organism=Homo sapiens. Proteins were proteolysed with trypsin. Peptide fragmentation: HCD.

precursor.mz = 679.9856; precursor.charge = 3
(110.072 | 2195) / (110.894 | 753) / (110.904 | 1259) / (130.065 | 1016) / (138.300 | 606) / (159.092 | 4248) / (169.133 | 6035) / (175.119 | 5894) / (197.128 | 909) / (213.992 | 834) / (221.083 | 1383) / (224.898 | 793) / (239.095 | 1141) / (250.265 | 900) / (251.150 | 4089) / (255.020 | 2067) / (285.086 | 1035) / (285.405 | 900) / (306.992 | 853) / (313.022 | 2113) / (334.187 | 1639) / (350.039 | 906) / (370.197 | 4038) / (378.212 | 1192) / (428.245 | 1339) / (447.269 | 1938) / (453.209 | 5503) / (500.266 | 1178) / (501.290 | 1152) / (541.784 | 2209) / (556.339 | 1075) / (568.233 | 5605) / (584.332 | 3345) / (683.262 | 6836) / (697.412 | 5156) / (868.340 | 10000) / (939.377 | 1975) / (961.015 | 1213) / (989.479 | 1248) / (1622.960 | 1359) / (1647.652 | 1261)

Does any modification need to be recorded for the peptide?
No, nothing to report.

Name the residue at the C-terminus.
That is arginine (R).

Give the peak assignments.
110.072 (immonium H); 159.092 (immonium W); 169.133 (a2); 175.119 (y1); 197.128 (b2); 251.150 (internal HL); 334.187 (b3); 447.269 (b4); 453.209 (y3); 501.290 (internal HLHI); 568.233 (y4); 584.332 (b5); 683.262 (y5); 697.412 (b6); 868.340 (y7); 939.377 (y8)

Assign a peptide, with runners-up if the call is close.
PVHLHIWDTAGQDDYDR
Probability: 99%
Competing matches: none in contention

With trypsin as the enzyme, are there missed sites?
Zero missed sites.

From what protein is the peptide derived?
Rho-related GTP-binding protein RhoD (RHOD, O00212), residues 64 to 80.

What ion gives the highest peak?
For m/z 868.340, the assignment is y7: the last 7 residues (GQDDYDR), charge 1+.